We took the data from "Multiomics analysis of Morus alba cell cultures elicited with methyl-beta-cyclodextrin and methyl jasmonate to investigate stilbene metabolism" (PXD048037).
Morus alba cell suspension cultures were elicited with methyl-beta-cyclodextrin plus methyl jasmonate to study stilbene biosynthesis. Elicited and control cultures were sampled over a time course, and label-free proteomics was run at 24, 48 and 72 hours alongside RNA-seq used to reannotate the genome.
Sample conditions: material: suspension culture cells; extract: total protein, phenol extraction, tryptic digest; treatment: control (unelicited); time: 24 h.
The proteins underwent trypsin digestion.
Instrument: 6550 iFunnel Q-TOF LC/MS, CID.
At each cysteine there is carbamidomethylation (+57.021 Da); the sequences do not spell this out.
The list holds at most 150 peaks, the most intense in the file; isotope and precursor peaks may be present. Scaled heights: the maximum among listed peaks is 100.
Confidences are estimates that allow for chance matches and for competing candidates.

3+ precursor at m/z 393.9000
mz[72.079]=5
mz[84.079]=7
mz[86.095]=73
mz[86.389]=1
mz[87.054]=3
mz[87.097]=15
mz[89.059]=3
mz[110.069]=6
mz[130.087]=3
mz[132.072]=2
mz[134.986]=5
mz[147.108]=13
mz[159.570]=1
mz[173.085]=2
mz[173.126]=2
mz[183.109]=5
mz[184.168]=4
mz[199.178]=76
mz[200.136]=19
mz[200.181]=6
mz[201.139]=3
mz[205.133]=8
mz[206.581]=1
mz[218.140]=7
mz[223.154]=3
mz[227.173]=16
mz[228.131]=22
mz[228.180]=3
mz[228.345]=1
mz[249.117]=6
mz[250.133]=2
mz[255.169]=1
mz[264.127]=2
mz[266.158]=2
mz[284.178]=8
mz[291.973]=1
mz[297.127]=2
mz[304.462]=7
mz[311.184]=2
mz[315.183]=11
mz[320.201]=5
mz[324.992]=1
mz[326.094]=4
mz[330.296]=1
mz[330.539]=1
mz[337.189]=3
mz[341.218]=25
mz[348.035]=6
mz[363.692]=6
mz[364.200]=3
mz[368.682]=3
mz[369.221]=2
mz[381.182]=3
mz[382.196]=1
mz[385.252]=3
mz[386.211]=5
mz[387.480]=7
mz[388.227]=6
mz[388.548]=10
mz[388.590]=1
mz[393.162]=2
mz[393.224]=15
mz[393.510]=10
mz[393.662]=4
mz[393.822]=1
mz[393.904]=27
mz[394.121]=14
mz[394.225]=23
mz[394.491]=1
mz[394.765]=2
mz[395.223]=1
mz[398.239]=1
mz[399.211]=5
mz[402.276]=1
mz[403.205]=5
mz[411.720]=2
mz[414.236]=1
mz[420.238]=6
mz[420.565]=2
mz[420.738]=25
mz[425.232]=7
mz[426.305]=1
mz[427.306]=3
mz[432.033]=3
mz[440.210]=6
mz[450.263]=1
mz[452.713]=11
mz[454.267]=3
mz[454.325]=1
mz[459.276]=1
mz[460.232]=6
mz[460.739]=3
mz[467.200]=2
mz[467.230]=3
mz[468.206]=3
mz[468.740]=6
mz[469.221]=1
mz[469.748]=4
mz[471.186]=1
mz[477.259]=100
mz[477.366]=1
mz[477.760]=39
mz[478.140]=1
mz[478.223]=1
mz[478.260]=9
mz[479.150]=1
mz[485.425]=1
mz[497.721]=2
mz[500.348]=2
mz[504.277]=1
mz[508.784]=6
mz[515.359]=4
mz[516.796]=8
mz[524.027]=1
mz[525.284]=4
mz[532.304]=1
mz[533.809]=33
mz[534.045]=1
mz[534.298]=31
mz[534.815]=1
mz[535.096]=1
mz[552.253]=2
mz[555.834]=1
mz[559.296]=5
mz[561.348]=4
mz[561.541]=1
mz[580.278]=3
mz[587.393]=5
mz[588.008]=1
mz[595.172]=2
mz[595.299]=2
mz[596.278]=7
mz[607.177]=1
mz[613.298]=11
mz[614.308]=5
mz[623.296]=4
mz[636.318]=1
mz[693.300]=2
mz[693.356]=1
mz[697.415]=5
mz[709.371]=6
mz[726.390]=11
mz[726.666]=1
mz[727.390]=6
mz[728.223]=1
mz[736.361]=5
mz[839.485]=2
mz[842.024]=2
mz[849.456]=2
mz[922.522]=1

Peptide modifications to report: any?
Modifications to report: none.

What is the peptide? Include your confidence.
LLNLLNTNHK [confident, 99%]

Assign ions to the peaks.
imm K-NH3 at 84.079, imm L/I at 86.095, imm N at 87.054, imm L/I 13C at 87.097, imm H at 110.069, y1-NH3 at 130.087, a2 at 199.178, a2 13C at 200.181, b2 at 227.173, internal LN at 228.131, y4++ at 250.133, y2-H2O at 266.158, b3 at 341.218, y6++ at 363.692, y3-NH3 at 381.182, p-NH3+++ at 388.227, y7-NH3++ at 411.720, y7++ at 420.238, internal NTNH at 467.200, y8-NH3++ at 468.740, y8++ at 477.259, y8++ 13C at 477.760, y8++ 13C2 at 478.260, b9-NH3++ at 508.784, y9-NH3++ at 525.284, y9++ at 533.809, y5-H2O at 595.299, y5-NH3 at 596.278, y5 at 613.298, y6-NH3 at 709.371, y6 at 726.390, y6 13C at 727.390, y7 at 839.485

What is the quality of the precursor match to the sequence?
m/z calculated: 393.8997. Resulting error: +0.9 ppm.

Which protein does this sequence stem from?
Importin subunit alpha (L484_006217, W9R5N1, Morus notabilis), residues 331 to 340 (shared; other genes: 2).

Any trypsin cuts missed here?
There are none.

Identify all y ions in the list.
y4, y5, y6, y7, y8 and y9.